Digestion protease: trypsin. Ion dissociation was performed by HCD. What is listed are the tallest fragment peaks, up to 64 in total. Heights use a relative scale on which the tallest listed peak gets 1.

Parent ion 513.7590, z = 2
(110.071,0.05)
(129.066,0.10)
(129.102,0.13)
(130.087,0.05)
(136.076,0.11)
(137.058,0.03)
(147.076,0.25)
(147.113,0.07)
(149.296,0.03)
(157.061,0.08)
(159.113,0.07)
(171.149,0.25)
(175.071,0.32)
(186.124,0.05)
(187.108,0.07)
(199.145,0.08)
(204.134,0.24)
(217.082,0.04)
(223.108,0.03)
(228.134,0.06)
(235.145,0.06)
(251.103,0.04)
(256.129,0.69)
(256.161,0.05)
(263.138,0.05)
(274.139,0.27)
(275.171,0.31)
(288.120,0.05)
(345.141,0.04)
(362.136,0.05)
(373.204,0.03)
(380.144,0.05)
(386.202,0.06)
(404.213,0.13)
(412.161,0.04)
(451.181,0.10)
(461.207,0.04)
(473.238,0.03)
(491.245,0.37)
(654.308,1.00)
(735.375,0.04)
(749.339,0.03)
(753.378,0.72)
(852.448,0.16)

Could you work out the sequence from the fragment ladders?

The precursor appears at m/z 513.7590 with charge 2+; its neutral mass is 1025.503 Da.

y series, C-terminal end first, starting from the mass of water plus a proton (19.018):
y1 147.113: +128.095 = K
y2 204.134: +57.021 = G
y3 275.171: +71.037 = A
y4 404.213: +129.042 = E
y5 491.245: +87.032 = S
y6 654.308: +163.063 = Y
y7 753.378: +99.070 = V
y8 852.448: +99.070 = V
Difference between MH+ and the last y ion: 174.06 = a gap consistent with S + S

b series read N-terminus first; origin at a proton (1.007):
b2 175.071: +174.064 = a gap consistent with S + S
b3 274.139: +99.068 = V
b4 373.204: +99.065 = V

What the steps support is [174.064]VVYSEAGK; they leave the rest open.

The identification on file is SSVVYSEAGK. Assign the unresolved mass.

The gap of 174.064 is SS, calculated 174.064.
Peptide mass: 1025.503 Da (calculated).

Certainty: confident
Fragment ions: 147.113 -> y1, 204.134 -> y2, 275.171 -> y3, 404.213 -> y4, 491.245 -> y5, 654.308 -> y6, 753.378 -> y7, 852.448 -> y8, 175.071 -> b2, 274.139 -> b3, 373.204 -> b4, 129.102 -> y1-18, 130.087 -> y1-17, 186.124 -> y2-18, 187.108 -> y2-17, 386.202 -> y4-18, 473.238 -> y5-18, 157.061 -> b2-18, 256.129 -> b3-18, 147.076 -> a2, 129.066 -> internal AG, 171.149 -> internal VV-28, 199.145 -> internal VV, 217.082 -> internal SE, 223.108 -> internal YS-28, 235.145 -> internal VY-28, 251.103 -> internal YS, 263.138 -> internal VY, 288.120 -> internal SEA, 345.141 -> internal SEAG, 362.136 -> internal YSE-18, 380.144 -> internal YSE, 451.181 -> internal YSEA, 136.076 -> immonium Y